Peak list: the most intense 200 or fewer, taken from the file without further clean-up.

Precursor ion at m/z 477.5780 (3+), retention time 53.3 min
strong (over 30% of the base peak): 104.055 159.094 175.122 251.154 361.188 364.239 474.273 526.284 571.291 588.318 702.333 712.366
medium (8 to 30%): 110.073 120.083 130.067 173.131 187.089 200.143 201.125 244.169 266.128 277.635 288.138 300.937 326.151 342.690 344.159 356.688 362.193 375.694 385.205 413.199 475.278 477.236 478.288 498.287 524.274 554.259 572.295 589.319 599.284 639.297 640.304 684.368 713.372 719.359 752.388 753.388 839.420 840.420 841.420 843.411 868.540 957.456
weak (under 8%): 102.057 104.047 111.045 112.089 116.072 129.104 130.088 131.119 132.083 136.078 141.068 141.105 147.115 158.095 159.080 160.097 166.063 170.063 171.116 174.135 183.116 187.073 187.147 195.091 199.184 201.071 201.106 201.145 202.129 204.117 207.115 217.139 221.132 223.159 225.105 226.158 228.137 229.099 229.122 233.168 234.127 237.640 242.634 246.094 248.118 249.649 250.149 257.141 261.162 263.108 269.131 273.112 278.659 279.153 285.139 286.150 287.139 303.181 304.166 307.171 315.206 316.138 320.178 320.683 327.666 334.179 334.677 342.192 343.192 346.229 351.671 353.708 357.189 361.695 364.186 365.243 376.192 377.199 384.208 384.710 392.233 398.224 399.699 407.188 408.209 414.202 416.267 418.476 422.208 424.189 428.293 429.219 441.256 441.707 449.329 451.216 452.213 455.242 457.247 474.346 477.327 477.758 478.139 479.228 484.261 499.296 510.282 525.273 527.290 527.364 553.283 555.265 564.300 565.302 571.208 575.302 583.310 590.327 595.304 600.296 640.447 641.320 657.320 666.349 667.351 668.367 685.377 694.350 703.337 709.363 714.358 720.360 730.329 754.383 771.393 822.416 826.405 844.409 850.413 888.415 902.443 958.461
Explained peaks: 102.057 = immonium E, 104.055 = immonium M, 110.073 = immonium H, 112.089 = immonium R-NH3, 120.083 = immonium F, 158.095 = y_1-NH3+, 159.080 = int GE-CO, 159.094 = immonium W, 160.097 = immonium W isotope, 171.116 = int LG, 175.122 = y_1+, 187.073 = int GE, 195.091 = int GH, 200.143 = int NL-CO, 228.137 = int NL, 233.168 = int FL-CO, 237.640 = y_4++, 246.094 = int MN, 248.118 = b_3-H2O+, 257.141 = int HF-CO, 261.162 = int FL, 266.128 = b_3+, 285.139 = int HF, 287.139 = y_2-NH3+, 304.166 = y_2+, 344.159 = y_3-NH3+, 351.671 = y_6-NH3++, 356.688 = b_6++, 357.189 = b_6++ isotope, 361.188 = y_3+, 362.193 = y_3+ isotope, 385.205 = a_4+, 398.224 = int HFL, 413.199 = b_4+, 414.202 = int NLGE, 422.208 = b_7++, 457.247 = y_4-NH3+, 474.273 = y_4+, 475.278 = y_4+ isotope, 479.228 = b_8++, 498.287 = a_5+, 526.284 = b_5+, 527.290 = b_5+ isotope, 571.291 = y_5-NH3+, 572.295 = y_5-NH3+ isotope, 588.318 = y_5+, 589.319 = y_5+ isotope, 590.327 = y_5+ 2nd isotope, 684.368 = a_6+, 685.377 = a_6+ isotope, 694.350 = b_6-H2O+, 702.333 = y_6-NH3+, 703.337 = y_6-NH3+ isotope, 712.366 = b_6+, 713.372 = b_6+ isotope, 719.359 = y_6+, 720.360 = y_6+ isotope, 843.411 = b_7+, 844.409 = b_7+ isotope, 888.415 = y_7-NH3+, 957.456 = b_8+, 958.461 = b_8+ isotope
Sequences that fit:
- AGHFLWMNLGER	0.99
Elemental formula: C65H95N19O16S
Monoisotopic mass: 1429.6925 Da
Mass error: +13.7 ppm
Share of listed intensity explained: 52%
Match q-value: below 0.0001
Protein's organism: Carnobacterium divergens
Order not fixed by the main ion series: A1-H3
Looks chimeric with: ISLDFAMR, charge 2, m/z 476.76; its peaks: 201.125 = b_2+, 377.199 = y_3+, 524.274 = y_4+, 639.297 = y_5+, 752.388 = y_6+, 839.420 = y_7+

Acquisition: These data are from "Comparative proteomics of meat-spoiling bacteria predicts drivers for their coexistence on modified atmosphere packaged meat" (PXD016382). Sample conditions: material: bacterial cells; medium: meat simulation medium; time: exponential growth phase. Proteolysis was carried out with trypsin. How were the spectra acquired? On Q Exactive HF-X, using HCD.